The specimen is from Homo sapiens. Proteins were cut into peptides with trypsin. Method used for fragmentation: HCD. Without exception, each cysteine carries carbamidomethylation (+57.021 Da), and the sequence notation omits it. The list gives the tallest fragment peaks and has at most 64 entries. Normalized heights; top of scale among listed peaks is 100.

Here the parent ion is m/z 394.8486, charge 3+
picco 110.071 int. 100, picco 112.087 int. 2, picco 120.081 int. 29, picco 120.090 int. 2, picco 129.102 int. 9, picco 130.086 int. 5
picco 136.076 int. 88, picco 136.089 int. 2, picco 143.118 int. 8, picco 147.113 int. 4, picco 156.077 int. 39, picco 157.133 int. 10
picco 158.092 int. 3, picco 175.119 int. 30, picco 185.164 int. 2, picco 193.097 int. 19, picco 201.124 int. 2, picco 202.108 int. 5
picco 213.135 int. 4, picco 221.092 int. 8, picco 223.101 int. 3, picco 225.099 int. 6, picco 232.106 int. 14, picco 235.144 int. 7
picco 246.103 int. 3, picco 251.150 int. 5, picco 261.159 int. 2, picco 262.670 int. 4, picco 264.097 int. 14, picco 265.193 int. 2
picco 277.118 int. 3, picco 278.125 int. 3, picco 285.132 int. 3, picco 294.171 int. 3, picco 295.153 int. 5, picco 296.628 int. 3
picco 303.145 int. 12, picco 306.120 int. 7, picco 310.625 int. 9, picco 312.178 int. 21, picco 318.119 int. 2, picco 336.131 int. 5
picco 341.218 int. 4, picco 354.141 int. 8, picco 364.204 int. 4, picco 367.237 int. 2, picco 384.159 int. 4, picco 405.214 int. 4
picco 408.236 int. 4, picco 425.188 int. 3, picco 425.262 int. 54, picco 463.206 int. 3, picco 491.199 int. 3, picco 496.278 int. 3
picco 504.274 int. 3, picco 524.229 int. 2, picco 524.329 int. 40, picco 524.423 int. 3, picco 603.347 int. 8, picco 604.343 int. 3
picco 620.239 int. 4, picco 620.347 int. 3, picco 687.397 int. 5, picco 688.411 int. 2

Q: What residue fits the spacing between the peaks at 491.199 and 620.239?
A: A gap of 129.040 fits glutamate (E), residue mass 129.043.

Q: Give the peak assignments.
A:
156.077 y1 +H
303.145 y2 +F
225.099 b2 +HS
354.141 b3 +E
491.199 b4 +H
246.103 b4^2
620.239 b5 +E
310.625 b5^2
384.159 b6^2 +F
285.132 y2-H2O
336.131 b3-H2O
463.206 a4
110.071 H immonium
120.081 F immonium

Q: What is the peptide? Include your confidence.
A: HSEHEFLFH (almost certain)

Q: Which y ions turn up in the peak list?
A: y1 and y2.

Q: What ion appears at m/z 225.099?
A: The annotation at m/z 225.099 is b2, which stands for the first 2 residues (HS), charge 1+.